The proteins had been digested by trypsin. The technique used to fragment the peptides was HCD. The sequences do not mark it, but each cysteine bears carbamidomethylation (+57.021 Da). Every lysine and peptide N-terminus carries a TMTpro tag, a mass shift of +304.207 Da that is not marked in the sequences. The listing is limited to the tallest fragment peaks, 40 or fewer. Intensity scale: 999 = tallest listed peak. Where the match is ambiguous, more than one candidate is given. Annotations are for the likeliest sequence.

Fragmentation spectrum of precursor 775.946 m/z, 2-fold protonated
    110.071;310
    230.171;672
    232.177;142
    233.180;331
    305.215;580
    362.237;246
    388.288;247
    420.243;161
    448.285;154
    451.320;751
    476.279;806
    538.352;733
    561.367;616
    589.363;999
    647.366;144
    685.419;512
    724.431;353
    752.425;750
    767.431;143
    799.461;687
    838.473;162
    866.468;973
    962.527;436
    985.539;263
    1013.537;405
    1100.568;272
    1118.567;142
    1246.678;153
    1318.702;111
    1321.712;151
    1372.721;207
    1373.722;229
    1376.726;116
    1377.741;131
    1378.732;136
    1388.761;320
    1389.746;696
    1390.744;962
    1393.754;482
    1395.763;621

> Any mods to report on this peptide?
No.

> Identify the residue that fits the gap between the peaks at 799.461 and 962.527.
Here the gap is 163.066, a match for tyrosine (Y) with its residue mass of 163.063.

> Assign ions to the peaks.
305.215 is intact tag; 362.237 is b1; 448.285 is a2; 451.320 is y1; 476.279 is b2; 538.352 is y2; 561.367 is a3; 589.363 is b3; 685.419 is y3; 724.431 is a4; 752.425 is b4; 767.431 is precursor-NH3^2+; 799.461 is y4; 838.473 is a5; 866.468 is b5; 962.527 is y5; 985.539 is a6; 1013.537 is b6; 1100.568 is b7

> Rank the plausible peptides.
GNLYNFSK, 99%

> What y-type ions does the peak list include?
y1, y2, y3, y4 and y5.